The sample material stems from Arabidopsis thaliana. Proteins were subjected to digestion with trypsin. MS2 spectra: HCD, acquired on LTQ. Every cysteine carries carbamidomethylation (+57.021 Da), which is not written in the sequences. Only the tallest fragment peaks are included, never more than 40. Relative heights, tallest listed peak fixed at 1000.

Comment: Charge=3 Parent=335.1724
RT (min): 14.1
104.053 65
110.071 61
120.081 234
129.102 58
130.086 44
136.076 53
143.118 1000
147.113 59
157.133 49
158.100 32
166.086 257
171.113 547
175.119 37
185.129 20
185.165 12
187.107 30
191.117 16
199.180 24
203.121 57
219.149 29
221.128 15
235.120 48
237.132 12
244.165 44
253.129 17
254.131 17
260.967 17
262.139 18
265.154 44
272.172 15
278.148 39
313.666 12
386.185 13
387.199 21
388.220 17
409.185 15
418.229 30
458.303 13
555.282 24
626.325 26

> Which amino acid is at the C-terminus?
Lysine [K].

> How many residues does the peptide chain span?
Number of residues: 9.

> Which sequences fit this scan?
1. MVFAHGVDK, 99%

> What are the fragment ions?
y1	147.113
y2	262.139
y4	418.229
y5	555.282
y5++	278.148
y6	626.325
y6++	313.666
y7++	387.199
y1-H2O	129.102
y1-NH3	130.086
a2	203.121
int HGVD	409.185
Imm-M	104.053
Imm-H	110.071
Imm-F	120.081

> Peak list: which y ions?
y1, y2, y4, y5, y6 and y7.

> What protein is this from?
Patellin-1 (PATL1, Q56WK6), residues 305 to 313 (other genes whose proteins hold it: 3).